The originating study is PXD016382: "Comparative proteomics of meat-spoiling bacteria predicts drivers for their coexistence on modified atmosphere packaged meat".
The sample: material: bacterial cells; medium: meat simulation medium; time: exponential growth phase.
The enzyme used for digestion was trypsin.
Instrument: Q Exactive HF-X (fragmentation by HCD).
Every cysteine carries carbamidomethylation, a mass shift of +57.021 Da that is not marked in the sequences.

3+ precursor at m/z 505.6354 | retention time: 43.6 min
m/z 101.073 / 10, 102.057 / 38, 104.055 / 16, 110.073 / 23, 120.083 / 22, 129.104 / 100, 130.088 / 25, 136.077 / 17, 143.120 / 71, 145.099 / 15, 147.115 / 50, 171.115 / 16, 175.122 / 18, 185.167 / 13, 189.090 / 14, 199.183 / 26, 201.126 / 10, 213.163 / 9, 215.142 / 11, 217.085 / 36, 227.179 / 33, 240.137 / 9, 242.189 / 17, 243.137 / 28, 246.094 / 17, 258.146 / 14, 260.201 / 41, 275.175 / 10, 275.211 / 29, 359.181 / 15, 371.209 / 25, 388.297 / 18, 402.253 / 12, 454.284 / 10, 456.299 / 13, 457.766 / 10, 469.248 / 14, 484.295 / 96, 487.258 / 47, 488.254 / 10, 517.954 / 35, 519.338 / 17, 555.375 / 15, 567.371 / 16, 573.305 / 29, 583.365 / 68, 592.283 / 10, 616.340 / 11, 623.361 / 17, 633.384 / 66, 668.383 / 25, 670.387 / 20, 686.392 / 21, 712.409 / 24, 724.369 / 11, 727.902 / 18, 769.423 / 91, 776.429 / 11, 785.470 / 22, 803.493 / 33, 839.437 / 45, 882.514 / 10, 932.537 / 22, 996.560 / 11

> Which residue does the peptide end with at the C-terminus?
K, lysine.

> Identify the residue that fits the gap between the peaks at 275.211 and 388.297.
That is a gap of 113.086, so it matches leucine or isoleucine (L/I) (residue mass 113.084).

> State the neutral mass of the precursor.
Using (m/z − 1.00728) × 3, the mass is 1513.884 Da.

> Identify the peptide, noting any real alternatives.
1. DRVIVEGINMIKK [99%]

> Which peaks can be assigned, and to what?
ion	m/z
y1	147.115
y2	275.211
y3	388.297
y4	519.338
y5	633.384
y7	803.493
y7 2+	402.253
y8	932.537
b3	371.209
b4	484.295
b5	583.365
b6	712.409
b8	882.514
b9	996.560
y1-H2O	129.104
y1-NH3	130.088
y8-H2O 2+	457.766
a4	456.299
internal INM	359.181
immonium E	102.057
immonium M	104.055